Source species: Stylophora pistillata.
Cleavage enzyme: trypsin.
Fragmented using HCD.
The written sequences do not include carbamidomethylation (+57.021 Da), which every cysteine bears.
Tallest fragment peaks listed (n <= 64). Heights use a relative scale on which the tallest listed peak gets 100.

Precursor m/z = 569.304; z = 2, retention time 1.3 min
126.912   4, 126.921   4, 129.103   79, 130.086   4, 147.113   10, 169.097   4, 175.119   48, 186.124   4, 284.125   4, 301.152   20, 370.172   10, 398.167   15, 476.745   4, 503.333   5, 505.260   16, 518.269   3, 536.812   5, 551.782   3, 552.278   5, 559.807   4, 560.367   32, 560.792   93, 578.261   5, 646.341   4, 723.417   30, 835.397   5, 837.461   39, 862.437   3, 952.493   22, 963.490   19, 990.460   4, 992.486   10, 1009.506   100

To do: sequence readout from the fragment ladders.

The precursor m/z of 569.304 at charge 2+ translates to a neutral mass of 1136.593 Da.

Stepping through the y ions from the C-terminus, beginning from water plus a proton (19.018):
y1 175.119: +156.101 = R
y(n) 503.333: +328.214 = an unresolved gap
y(n) 723.417: +220.084 = tentatively G + Y, order unknown
y(n) 837.461: +114.044 = N
y(n) 952.493: +115.032 = D
y(n) 1009.506: +57.013 = G
MH+ minus the last y ion: 128.09 = K

With a proton (1.007) as the starting point, the b ladder from the N-terminus reads:
b2 186.124: +185.117 = tentatively G + K, order unknown
b3 301.152: +115.028 = D
b5 578.261: +277.109 = tentatively N + Y, order unknown
b(n) 835.397: +257.136 = tentatively A + W, or E + K, or R + T, order unknown
b(n) 963.490: +128.093 = K
How far from the last b ion to MH+ minus water? 156.10 = R

Across the two ladders, b 578.261 to the complement of y 723.417: 163.07 = Y
Across the two ladders, b 578.261 to the complement of y 503.333: 57.01 = G
Across the two ladders, b 835.397 to the complement of y 503.333: 200.12 = tentatively L/I + S, or T + V, order unknown

Partial sequence: KGDNYG[200.12]KR.

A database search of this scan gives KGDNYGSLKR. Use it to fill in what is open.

SL accounts for the 200.12 gap (calc. 200.116).
The whole peptide comes to 1136.594 Da, against 1136.593 measured.

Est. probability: 0.99
Annotation:
1009.506  y9
560.792  precursor-NH3(2+)
175.119  y1
837.461  y7
723.417  y6
952.493  y8
301.152  b3
963.490  b9
505.260  y9(2+)
398.167  b4-NH3
992.486  y9-NH3
503.333  y4
835.397  b8
578.261  b5
186.124  b2
169.097  b2-NH3
476.745  y8(2+)
284.125  b3-NH3